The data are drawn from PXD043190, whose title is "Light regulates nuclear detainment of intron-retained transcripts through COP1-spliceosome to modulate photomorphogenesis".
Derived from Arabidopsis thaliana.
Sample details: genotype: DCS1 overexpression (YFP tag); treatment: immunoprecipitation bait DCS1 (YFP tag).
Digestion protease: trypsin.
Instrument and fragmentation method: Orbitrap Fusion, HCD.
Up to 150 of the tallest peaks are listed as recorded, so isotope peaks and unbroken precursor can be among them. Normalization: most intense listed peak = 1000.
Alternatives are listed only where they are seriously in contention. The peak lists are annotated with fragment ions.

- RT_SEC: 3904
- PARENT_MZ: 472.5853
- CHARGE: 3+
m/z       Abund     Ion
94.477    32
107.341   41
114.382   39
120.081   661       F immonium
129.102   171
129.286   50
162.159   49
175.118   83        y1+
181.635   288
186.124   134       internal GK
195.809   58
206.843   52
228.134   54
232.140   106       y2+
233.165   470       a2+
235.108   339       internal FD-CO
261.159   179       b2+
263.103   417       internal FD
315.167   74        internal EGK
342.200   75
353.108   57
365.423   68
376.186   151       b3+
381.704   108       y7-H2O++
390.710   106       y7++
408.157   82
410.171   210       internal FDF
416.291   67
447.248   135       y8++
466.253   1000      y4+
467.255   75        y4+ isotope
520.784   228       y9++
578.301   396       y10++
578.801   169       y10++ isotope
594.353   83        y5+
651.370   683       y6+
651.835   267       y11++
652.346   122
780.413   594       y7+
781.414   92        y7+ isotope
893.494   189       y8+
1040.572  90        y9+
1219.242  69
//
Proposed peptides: {"IFDFLEGKPHGR": 0.99}
PTMs: none | Elemental formula: C66H98N18O17 | Explained intensity: 84% | Species: Arabidopsis thaliana | Termini: one end was not made by the enzyme | Order not fixed by the main ion series: P9-H10